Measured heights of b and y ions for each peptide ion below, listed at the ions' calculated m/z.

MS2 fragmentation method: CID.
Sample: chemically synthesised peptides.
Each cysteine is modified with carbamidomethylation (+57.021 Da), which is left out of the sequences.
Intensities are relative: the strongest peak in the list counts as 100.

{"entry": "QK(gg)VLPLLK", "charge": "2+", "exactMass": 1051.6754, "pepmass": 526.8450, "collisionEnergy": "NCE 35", "mz": [260.197,371.204,373.281,453.792,462.816,470.272,583.356,682.486,793.493,906.577,924.624], "intensity": [7,5,3,20,6,100,27,39,2,6,1], "annotation": ["y2","b2","y3","b7++","y7++","b3","b4","y6","b6","b7","y7"]}

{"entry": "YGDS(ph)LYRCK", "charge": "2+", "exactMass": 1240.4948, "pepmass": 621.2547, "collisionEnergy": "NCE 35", "mz": [221.092,307.143,313.658,336.119,370.200,453.699,463.245,468.187,503.117,511.212,539.723,548.202,626.308,739.392,779.265,906.390,935.366,1078.439,1095.396], "intensity": [22,50,16,56,2,92,100,11,21,23,72,26,26,60,7,30,36,11,26], "annotation": ["b2","y2","y4++","b3","y5++","y6++","y3","b7++","b4","y7++","y8++","b8++","y4","y5","b6","y6","b7","y8","b8"]}

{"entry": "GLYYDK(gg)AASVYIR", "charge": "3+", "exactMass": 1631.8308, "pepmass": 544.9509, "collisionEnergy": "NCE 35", "mz": [171.113,175.119,226.137,275.671,288.203,319.187,334.176,354.706,390.224,427.706,451.266,463.224,497.239,498.743,511.293,550.335,568.807,591.793,612.266,637.367,650.338,673.325,708.404,731.870,779.441,854.404,925.441,996.479,1083.510], "intensity": [7,2,1,3,11,7,14,10,2,5,97,18,9,41,7,15,21,15,7,54,37,8,16,100,3,5,9,7,2], "annotation": ["b2","y1","y3++","y4++","y2","y5++","b3","y6++","y7++","b6++","y3","b7++","b4","b8++","y8++","y4","y9++","b10++","b5","y5","y10++","b11++","y6","y11++","y7","b6","b7","b8","b9"]}

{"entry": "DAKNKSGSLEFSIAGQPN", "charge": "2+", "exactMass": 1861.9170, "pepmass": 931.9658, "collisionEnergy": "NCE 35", "mz": [315.166,358.172,415.194,429.209,486.231,515.762,557.304,589.296,599.315,632.812,644.336,686.347,689.354,701.358,717.865,724.873,753.383,774.886,788.390,817.413,833.415,838.934,865.939,874.452,901.474,962.458,1030.516,1075.542,1162.574,1177.585,1219.595,1264.617,1306.627,1377.701,1434.722,1448.738,1505.759,1548.765,1633.818], "intensity": [3,2,2,7,10,1,10,2,6,3,7,11,6,6,3,19,10,2,9,100,15,22,42,53,31,4,45,5,2,39,5,14,5,51,6,42,14,8,90], "annotation": ["b3","y3","y4","b4","y5","b10++","b5","b11++","y6","b12++","b6","y7","b13++","b7","y14++","b14++","b15++","y15++","b8","b16++","y8","y16++","b17++","y17++","b9","y9","b10","y10","y11","b11","y12","b12","y13","b13","y14","b14","b15","y15","b16"]}

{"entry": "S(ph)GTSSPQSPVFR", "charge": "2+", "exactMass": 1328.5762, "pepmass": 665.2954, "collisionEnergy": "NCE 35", "mz": [225.027,322.187,326.075,367.203,413.107,415.730,421.256,459.246,500.139,502.762,518.309,553.285,581.796,597.192,605.341,725.250,733.399,812.282,830.452,917.484,1004.516,1008.403,1155.472], "intensity": [1,5,17,4,4,2,2,2,10,2,25,2,6,2,19,3,3,6,100,14,13,2,2], "annotation": ["b2","y2","b3","y6++","b4","y7++","y3","y8++","b5","y9++","y4","y10++","y11++","b6","y5","b7","y6","b8","y7","y8","y9","b10","b11"]}

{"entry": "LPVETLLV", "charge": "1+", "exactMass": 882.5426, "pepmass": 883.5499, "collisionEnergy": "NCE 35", "mz": [310.213,439.255,540.303,574.345,653.387,766.471,770.466], "intensity": [2,11,23,2,100,63,4], "annotation": ["b3","b4","b5","y5","b6","b7","y7"]}

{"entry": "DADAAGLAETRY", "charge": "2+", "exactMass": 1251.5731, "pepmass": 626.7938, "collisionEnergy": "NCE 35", "mz": [182.081,302.098,338.182,373.135,439.230,440.730,444.173,501.194,536.257,568.273,569.280,614.278,639.310,685.315,752.394,809.415,814.358,880.452,915.405,951.489,1071.506], "intensity": [3,4,7,5,12,3,16,5,100,18,5,12,30,16,7,28,11,9,7,3,32], "annotation": ["y1","b3","y2","b4","y3","y8++","b5","b6","b11++","y4","y11++","b7","y5","b8","y6","y7","b9","y8","b10","y9","b11"]}

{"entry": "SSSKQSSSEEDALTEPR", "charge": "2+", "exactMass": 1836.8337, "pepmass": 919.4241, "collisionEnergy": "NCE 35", "mz": [272.172,390.198,401.214,465.730,502.262,518.257,519.223,605.289,615.346,668.797,686.383,692.321,724.829,779.353,788.876,801.410,832.392,875.908,908.396,930.453,1037.438,1059.495,1146.527,1152.465,1223.502,1233.559,1320.591,1336.586,1437.634,1448.650,1566.677,1663.777], "intensity": [19,5,8,2,19,23,5,9,22,2,74,7,1,5,14,27,31,13,7,22,7,23,39,43,8,45,100,15,11,39,36,2], "annotation": ["y2","b4","y3","y8++","y4","b5","b10++","b6","y5","b13++","y6","b7","y13++","b8","y14++","y7","y15++","y16++","b9","y8","b10","y9","y10","b11","b12","y11","y12","b13","b14","y13","b15","y15"]}

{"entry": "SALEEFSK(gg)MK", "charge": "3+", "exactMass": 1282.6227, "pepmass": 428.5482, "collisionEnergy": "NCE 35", "mz": [147.113,159.076,260.649,272.160,278.153,304.165,377.699,401.203,442.221,503.746,506.742,520.291,530.246,563.284,569.266,598.803,607.323,677.314,754.392,883.434], "intensity": [2,14,7,4,9,5,8,5,1,2,8,11,11,100,1,5,14,3,4,5], "annotation": ["y1","b2","y3++","b3","y2","y4++","y5++","b4","y6++","b8++","y7++","y3","b5","y8++","b9++","y9++","y4","b6","y5","y6"]}

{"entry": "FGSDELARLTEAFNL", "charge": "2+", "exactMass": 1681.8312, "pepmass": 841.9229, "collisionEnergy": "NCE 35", "mz": [246.145,393.213,407.156,438.714,464.250,482.267,495.256,517.785,536.199,545.780,593.293,610.301,638.848,645.820,649.283,694.341,696.362,719.354,720.320,739.878,768.389,776.376,807.425,876.421,963.526,989.505,1034.563,1090.553,1147.647,1219.595,1276.690,1290.632,1437.701], "intensity": [6,13,3,1,11,2,2,2,3,3,14,8,3,49,9,22,10,54,12,5,28,100,9,19,13,31,9,49,7,65,4,57,60], "annotation": ["y2","y3","b4","b8++","y4","y8++","b9++","y9++","b5","b10++","y5","b11++","y11++","b12++","b6","y6","y12++","b13++","b7","y13++","y14++","b14++","y7","b8","y8","b9","y9","b10","y10","b11","y11","b12","b13"]}

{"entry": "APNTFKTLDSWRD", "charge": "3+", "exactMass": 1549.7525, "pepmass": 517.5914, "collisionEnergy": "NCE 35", "mz": [169.097,290.146,384.188,437.245,446.712,476.225,494.759,510.759,531.256,563.257,584.293,634.817,659.351,678.284,691.839,740.365,760.399,791.368,892.416], "intensity": [2,1,2,5,4,4,100,1,2,11,7,10,4,15,55,8,1,2,2], "annotation": ["b2","y2","b4","b8++","y7++","y3","b9++","y8++","b5","y4","y9++","y10++","b6","y5","y11++","y12++","b7","y6","y7"]}

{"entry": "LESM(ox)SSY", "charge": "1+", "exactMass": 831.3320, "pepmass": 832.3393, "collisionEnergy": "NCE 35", "mz": [330.166,356.145,477.201,503.181,564.233,590.213,651.265,719.255], "intensity": [10,10,32,12,34,100,73,2], "annotation": ["b3","y3","b4","y4","b5","y5","b6","y6"]}